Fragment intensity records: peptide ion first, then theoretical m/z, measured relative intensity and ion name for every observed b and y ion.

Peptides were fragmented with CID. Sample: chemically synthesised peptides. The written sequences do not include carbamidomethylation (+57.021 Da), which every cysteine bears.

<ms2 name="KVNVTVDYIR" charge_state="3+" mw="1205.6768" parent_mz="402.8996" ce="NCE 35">
<MZ>171.610 175.119 226.137 228.171 271.668 283.650 288.203 321.203 333.184 342.214 378.716 383.708 433.243 441.282 451.266 460.248 490.264 516.790 539.798 542.330 566.293 641.398 665.362 756.425</MZ>
<intensity>1 5 6 4 65 43 18 16 49 4 31 17 2 27 31 14 3 4 1 36 100 16 38 6</intensity>
<annotation>"b3²⁺" "y1" "y3²⁺" "b2" "b5²⁺" "y4²⁺" "y2" "b6²⁺" "y5²⁺" "b3" "b7²⁺" "y6²⁺" "y7²⁺" "b4" "y3" "b8²⁺" "y8²⁺" "b9²⁺" "y9²⁺" "b5" "y4" "b6" "y5" "b7"</annotation>
</ms2>

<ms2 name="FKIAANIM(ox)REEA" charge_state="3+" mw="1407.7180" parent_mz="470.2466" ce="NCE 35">
<MZ>219.098 276.171 323.190 326.142 348.140 379.732 382.684 389.255 439.705 453.249 460.292 475.224 504.241 531.329 567.285 595.821 631.332 645.372 651.277 660.342 758.456 764.361</MZ>
<intensity>2 4 6 6 2 15 24 1 6 15 4 1 15 11 9 24 3 18 43 100 3 6</intensity>
<annotation>"y2" "b2" "b6²⁺" "y5²⁺" "y3" "b7²⁺" "y6²⁺" "b3" "y7²⁺" "b8²⁺" "b4" "y8²⁺" "y4" "b5" "y10²⁺" "b10²⁺" "y11²⁺" "b6" "y5" "b11²⁺" "b7" "y6"</annotation>
</ms2>

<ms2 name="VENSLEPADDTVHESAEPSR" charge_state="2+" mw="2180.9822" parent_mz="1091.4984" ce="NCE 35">
<MZ>359.204 488.246 543.277 559.283 646.315 672.320 755.842 775.358 820.363 840.410 847.879 876.905 912.417 920.421 955.437 977.443 1004.443 1011.485 1070.464 1112.533 1227.560 1270.580 1342.587 1407.639 1413.624 1510.677 1536.681 1623.713 1639.719 1694.750 1752.803 1823.793</MZ>
<intensity>10 2 3 3 14 7 8 13 2 2 1 5 23 5 4 9 2 5 2 16 14 2 6 6 4 100 9 1 10 3 2 10</intensity>
<annotation>"y3" "y4" "b5" "y5" "y6" "b6" "y14²⁺" "y7" "y15²⁺" "b8" "b16²⁺" "y16²⁺" "y8" "y17²⁺" "b9" "y18²⁺" "b19²⁺" "y9" "b10" "y10" "y11" "b12" "y12" "b13" "y13" "y14" "b14" "b15" "y15" "b16" "y16" "b17"</annotation>
</ms2>

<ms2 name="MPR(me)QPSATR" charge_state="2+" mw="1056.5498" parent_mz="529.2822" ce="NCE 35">
<MZ>175.119 217.622 229.101 266.148 276.167 312.668 330.177 347.204 356.184 391.703 399.217 415.236 434.236 442.226 463.762 531.289 624.329 659.347 711.361 782.398 883.445</MZ>
<intensity>33 2 4 2 7 6 8 12 6 3 28 41 8 10 19 4 9 100 11 41 62</intensity>
<annotation>"y1" "y4²⁺" "b2" "y5²⁺" "y2" "b5²⁺" "y6²⁺" "y3" "b6²⁺" "b7²⁺" "b3" "y7²⁺" "y4" "b8²⁺" "y8²⁺" "y5" "b5" "y6" "b6" "b7" "b8"</annotation>
</ms2>

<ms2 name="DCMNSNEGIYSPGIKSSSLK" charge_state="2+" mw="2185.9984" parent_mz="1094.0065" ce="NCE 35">
<MZ>347.229 434.261 521.293 608.180 640.366 649.388 668.877 722.223 733.398 762.472 790.420 819.493 833.936 851.266 890.957 908.287 916.546 920.896 956.478 1003.578 1020.954 1021.371 1036.493 1166.642 1184.435 1271.467 1279.726 1336.747 1368.520 1465.790 1538.625 1579.833 1666.865 1753.752 1780.908 1840.784 1927.816</MZ>
<intensity>2 5 17 5 1 17 2 2 2 5 1 5 15 15 11 4 100 2 7 87 5 11 84 67 8 12 11 41 1 11 4 7 8 2 2 2 2</intensity>
<annotation>"y3" "y4" "y5" "b5" "y12²⁺" "y6" "y13²⁺" "b6" "y14²⁺" "y7" "y15²⁺" "y8" "y16²⁺" "b7" "y17²⁺" "b8" "y9" "b17²⁺" "y18²⁺" "y10" "b19²⁺" "b9" "y19²⁺" "y11" "b10" "b11" "y12" "y13" "b12" "y14" "b14" "y15" "y16" "b16" "y17" "b17" "b18"</annotation>
</ms2>

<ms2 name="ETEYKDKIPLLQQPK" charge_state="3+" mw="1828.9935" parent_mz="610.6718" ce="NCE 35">
<MZ>231.098 244.166 360.140 372.224 383.666 412.255 468.797 500.283 504.256 523.203 532.845 552.782 590.358 613.367 651.298 654.406 665.866 726.451 729.896 735.938 766.325 793.925 800.459 823.504 842.451 850.983 894.420 936.588 1007.504</MZ>
<intensity>1 4 1 3 2 100 10 9 15 2 4 3 12 11 2 4 2 16 4 13 6 4 12 82 12 10 9 3 21</intensity>
<annotation>"b2" "y2" "b3" "y3" "b6²⁺" "y7²⁺" "y8²⁺" "y4" "b8²⁺" "b4" "y9²⁺" "b9²⁺" "y10²⁺" "y5" "b5" "y11²⁺" "b11²⁺" "y6" "b12²⁺" "y12²⁺" "b6" "b13²⁺" "y13²⁺" "y7" "b14²⁺" "y14²⁺" "b7" "y8" "b8"</annotation>
</ms2>

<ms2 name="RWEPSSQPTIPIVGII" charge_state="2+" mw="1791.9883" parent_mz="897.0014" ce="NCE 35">
<MZ>401.276 472.230 514.360 591.799 611.413 640.325 696.867 724.497 743.347 746.401 774.912 825.544 831.454 871.406 922.597 968.458 1050.656 1069.506 1182.590 1321.773 1392.727 1450.815 1491.795 1548.817</MZ>
<intensity>3 5 2 2 42 3 4 5 2 15 31 5 100 23 12 1 4 2 62 4 8 2 2 3</intensity>
<annotation>"y4" "b3" "y5" "b10²⁺" "y6" "b11²⁺" "b12²⁺" "y7" "b6" "b13²⁺" "b14²⁺" "y8" "b15²⁺" "b7" "y9" "b8" "y10" "b9" "b10" "y13" "b12" "y14" "b13" "b14"</annotation>
</ms2>

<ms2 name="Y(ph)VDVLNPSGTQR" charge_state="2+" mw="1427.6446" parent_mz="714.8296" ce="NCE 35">
<MZ>303.178 323.169 343.105 404.225 436.733 458.132 461.247 486.267 543.781 548.279 557.201 593.315 645.331 670.285 759.374 784.328 872.458 881.380 968.412 971.527 1025.434 1086.554 1126.482 1185.622 1254.540</MZ>
<intensity>2 1 16 1 1 12 6 3 4 4 21 6 100 38 50 36 42 2 4 8 1 7 3 3 3</intensity>
<annotation>"y2" "y6²⁺" "b2" "y3" "y8²⁺" "b3" "y4" "y9²⁺" "y10²⁺" "y5" "b4" "y11²⁺" "y6" "b5" "y7" "b6" "y8" "b7" "b8" "y9" "b9" "y10" "b10" "y11" "b11"</annotation>
</ms2>

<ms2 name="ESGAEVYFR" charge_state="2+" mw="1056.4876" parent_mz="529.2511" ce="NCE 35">
<MZ>175.119 322.187 345.140 357.184 421.214 474.183 485.251 573.251 584.319 713.362 736.315 784.399 841.420</MZ>
<intensity>4 27 2 3 2 3 100 4 47 28 1 2 7</intensity>
<annotation>"y1" "y2" "b4" "y5²⁺" "y7²⁺" "b5" "y3" "b6" "y4" "y5" "b7" "y6" "y7"</annotation>
</ms2>

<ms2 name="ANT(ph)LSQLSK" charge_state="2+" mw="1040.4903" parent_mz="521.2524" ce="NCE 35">
<MZ>186.087 234.145 338.205 347.229 367.101 428.712 475.287 480.185 485.734 562.320 567.217 675.404 695.276 808.360 856.418 895.392</MZ>
<intensity>13 16 3 13 15 4 18 11 11 100 5 29 3 3 17 3</intensity>
<annotation>"b2" "y2" "y6²⁺" "y3" "b3" "y7²⁺" "y4" "b4" "y8²⁺" "y5" "b5" "y6" "b6" "b7" "y7" "b8"</annotation>
</ms2>

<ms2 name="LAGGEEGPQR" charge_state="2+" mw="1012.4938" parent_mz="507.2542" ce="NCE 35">
<MZ>175.119 185.128 242.150 299.171 358.172 386.683 400.230 415.194 428.214 450.712 457.252 557.257 586.294 614.278 715.337 772.358 829.380 839.389 900.417</MZ>
<intensity>5 18 3 2 1 2 17 28 10 23 45 11 36 4 10 10 100 6 11</intensity>
<annotation>"y1" "b2" "b3" "b4" "y6²⁺" "y7²⁺" "y3" "y8²⁺" "b5" "y9²⁺" "y4" "b6" "y5" "b7" "y6" "y7" "y8" "b9" "y9"</annotation>
</ms2>

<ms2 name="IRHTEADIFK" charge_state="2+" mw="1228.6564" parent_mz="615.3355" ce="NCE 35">
<MZ>270.192 294.181 319.174 407.265 412.213 468.749 480.743 508.299 522.292 542.283 558.793 593.329 637.342 708.379 722.372 823.406 936.490 960.479 1083.558</MZ>
<intensity>5 27 1 31 36 27 4 2 5 11 3 30 16 6 3 100 78 13 41</intensity>
<annotation>"b2" "y2" "b5²⁺" "y3" "y7²⁺" "b8²⁺" "y8²⁺" "b4" "y4" "b9²⁺" "y9²⁺" "y5" "b5" "b6" "y6" "b7" "b8" "y8" "b9"</annotation>
</ms2>

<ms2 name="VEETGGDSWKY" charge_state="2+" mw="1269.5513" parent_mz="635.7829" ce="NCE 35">
<MZ>182.081 229.118 310.176 358.161 459.209 496.255 516.230 521.727 545.246 573.251 583.287 586.249 688.278 698.314 755.336 775.310 812.357 913.405 961.390 1042.448 1089.485 1171.490</MZ>
<intensity>4 52 32 24 20 16 20 12 36 8 24 8 24 12 20 8 48 60 56 100 48 8</intensity>
<annotation>"y1" "b2" "y2" "b3" "b4" "y3" "b5" "y9²⁺" "b10²⁺" "b6" "y4" "y10²⁺" "b7" "y5" "y6" "b8" "y7" "y8" "b9" "y9" "b10" "y10"</annotation>
</ms2>

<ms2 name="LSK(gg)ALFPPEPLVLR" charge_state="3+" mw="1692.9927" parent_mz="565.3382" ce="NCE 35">
<MZ>299.208 387.271 412.255 436.255 460.782 534.316 549.303 597.408 627.382 747.446 774.451 823.504 920.556</MZ>
<intensity>3 2 1 9 100 4 6 6 3 2 29 11 3</intensity>
<annotation>"y5²⁺" "y3" "y7²⁺" "b7²⁺" "y8²⁺" "y9²⁺" "b9²⁺" "y5" "b5" "y12²⁺" "b6" "y7" "y8"</annotation>
</ms2>